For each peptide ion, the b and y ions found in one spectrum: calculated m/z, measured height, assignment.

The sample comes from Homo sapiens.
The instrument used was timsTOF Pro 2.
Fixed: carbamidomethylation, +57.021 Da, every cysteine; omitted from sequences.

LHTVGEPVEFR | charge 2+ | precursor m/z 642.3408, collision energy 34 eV
251.150 377 b2
352.198 325 b3
451.230 388 y3
451.266 217 b4
508.288 468 b5
637.330 263 b6
647.351 742 y5
833.415 480 y7
932.484 622 y8
962.494 74 b9
1033.531 999 y9
1170.590 325 y10

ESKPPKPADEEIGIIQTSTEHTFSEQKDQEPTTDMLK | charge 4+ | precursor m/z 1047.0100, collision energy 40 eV
391.237 500 y3
604.793 279 b11++
661.335 960 b12++
689.846 586 b13++
746.388 663 b14++
802.930 461 b15++
805.412 259 y7
866.959 999 b16++
1011.523 192 b19++
1017.975 547 y17++
1062.514 96 y9
1082.497 893 y18++
1176.537 605 y20++
1227.060 317 y21++
1291.090 519 y22++

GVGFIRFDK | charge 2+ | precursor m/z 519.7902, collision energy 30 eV
214.119 229 b3
262.140 246 y2
361.187 163 b4
474.271 272 b5
565.309 120 y4
630.372 280 b6
678.393 375 y5
777.441 117 b7
825.462 392 y6
882.483 999 y7
892.468 203 b8

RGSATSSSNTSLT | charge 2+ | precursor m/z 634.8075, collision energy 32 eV
233.150 477 y2
320.182 442 y3
421.229 97 y4
473.247 601 b5
560.279 628 b6
647.311 221 b7
734.343 230 b8
848.386 928 b9
949.433 999 b10
1036.465 840 b11
1149.549 539 b12

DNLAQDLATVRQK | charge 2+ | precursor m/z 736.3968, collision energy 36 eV
275.171 603 y2
343.161 999 b3
414.198 272 b4
431.272 215 y3
530.341 743 y4
542.257 388 b5
631.389 413 y5
657.284 405 b6
702.426 966 y6
770.368 396 b7
815.510 941 y7
841.405 223 b8
930.537 660 y8
942.453 363 b9
1058.595 512 y9
1129.632 165 y10
1197.622 305 b11

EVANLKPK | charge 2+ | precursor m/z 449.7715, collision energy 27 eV
229.118 197 b2
244.166 298 y2
372.261 404 y3
414.198 160 b4
485.345 439 y4
527.282 69 b5
599.388 219 y5
670.425 999 y6
752.430 116 b7
769.493 150 y7

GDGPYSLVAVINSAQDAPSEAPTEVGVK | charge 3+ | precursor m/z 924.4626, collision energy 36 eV
303.203 234 y3
402.271 181 y4
508.767 206 y10++
557.293 904 y11++
577.225 156 b6
592.812 173 y12++
650.325 251 y13++
690.309 234 b7
714.354 234 y14++
729.414 317 y7
749.873 284 y15++
789.378 999 b8
793.389 173 y16++
800.451 234 y8
850.410 201 y17++
860.415 535 b9
906.952 485 y18++
929.494 407 y9
956.487 193 y19++
959.483 345 b10
992.005 193 y20++
1016.526 197 y10
1041.539 193 y21++
1072.567 206 b11
1098.081 90 y22++
1113.579 498 y11
1141.597 374 y23++
1184.616 185 y12
1186.610 86 b12
1273.642 41 b13
1299.643 45 y13
1344.679 45 b14
1427.701 214 y14
1472.738 53 b15
1498.738 164 y15
1658.802 41 b17

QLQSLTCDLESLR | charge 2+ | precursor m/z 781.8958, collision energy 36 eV
242.150 179 b2
288.203 80 y2
370.208 335 b3
375.235 466 y3
457.241 181 b4
504.278 76 y4
570.325 172 b5
617.362 316 y5
671.372 120 b6
732.389 766 y6
892.419 544 y7
946.430 71 b8
993.467 999 y8
1059.514 70 b9
1106.551 149 y9
1188.557 21 b10
1193.583 327 y10
1275.589 50 b11
1321.642 245 y11
1434.726 101 y12

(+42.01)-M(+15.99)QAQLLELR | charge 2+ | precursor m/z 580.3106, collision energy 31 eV
288.203 493 y2
318.112 554 b2
389.149 622 b3
417.246 999 y3
630.292 438 b5
743.376 424 b6
771.472 68 y6
842.509 315 y7
872.418 404 b7
985.502 253 b8

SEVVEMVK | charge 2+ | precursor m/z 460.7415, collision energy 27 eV
217.082 239 b2
246.181 289 y2
316.150 239 b3
377.222 74 y3
506.264 346 y4
544.261 168 b5
605.333 999 y5
675.302 104 b6
704.401 656 y6
774.370 215 b7
833.444 158 y7

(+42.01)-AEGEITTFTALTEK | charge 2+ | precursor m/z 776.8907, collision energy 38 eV
243.098 178 b2
300.119 503 b3
377.203 375 y3
429.162 410 b4
490.287 391 y4
542.246 757 b5
561.324 264 y5
643.293 172 b6
662.372 665 y6
744.341 76 b7
809.440 407 y7
891.409 35 b8
910.488 178 y8
1011.536 999 y9
1124.620 185 y10
1176.578 200 b11
1253.662 181 y11
1310.684 80 y12
1439.726 115 y13

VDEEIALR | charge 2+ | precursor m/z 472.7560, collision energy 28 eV
215.103 60 b2
288.203 77 y2
344.145 90 b3
359.240 134 y3
472.324 261 y4
473.188 75 b4
586.272 73 b5
601.367 283 y5
657.309 87 b6
730.409 557 y6
845.436 999 y7